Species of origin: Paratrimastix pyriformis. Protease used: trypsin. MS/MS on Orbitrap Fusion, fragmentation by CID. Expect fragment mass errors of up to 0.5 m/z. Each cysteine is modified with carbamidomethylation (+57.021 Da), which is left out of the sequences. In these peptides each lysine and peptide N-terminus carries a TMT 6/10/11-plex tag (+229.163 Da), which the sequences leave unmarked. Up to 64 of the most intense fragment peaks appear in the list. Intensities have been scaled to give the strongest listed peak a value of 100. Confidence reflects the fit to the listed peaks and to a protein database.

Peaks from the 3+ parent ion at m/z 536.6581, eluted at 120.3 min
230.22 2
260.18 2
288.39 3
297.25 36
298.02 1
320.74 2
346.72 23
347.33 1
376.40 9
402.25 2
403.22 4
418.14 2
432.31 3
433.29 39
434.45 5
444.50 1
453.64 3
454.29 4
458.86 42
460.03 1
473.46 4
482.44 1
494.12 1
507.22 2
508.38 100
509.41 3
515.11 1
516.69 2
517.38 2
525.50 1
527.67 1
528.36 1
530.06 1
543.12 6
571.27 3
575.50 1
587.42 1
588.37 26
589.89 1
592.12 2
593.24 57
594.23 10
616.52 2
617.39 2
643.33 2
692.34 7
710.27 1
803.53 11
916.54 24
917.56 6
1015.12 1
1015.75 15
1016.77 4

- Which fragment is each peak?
  - 376.40: y1 +K
- 433.29: y2 +G
- 593.24: y3 +C
- 297.25: y3^2
- 692.34: y4 +V
- 346.72: y4^2
- 403.22: y5^2 +L
- 803.53: b5
- 916.54: b6 +L
- 458.86: b6^2
- 1015.75: b7 +V
- 508.38: b7^2
- 588.37: b8^2 +C
- 434.45: y2 13C
- 594.23: y3 13C
- 917.56: b6 13C
- 1016.77: b7 13C

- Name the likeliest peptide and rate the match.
  VTLPYLVCGK
Reliability: confident, 99%

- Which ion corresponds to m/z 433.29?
  At m/z 433.29: y2, corresponding to the last 2 residues (GK), charge 1+.

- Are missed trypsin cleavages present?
  Zero.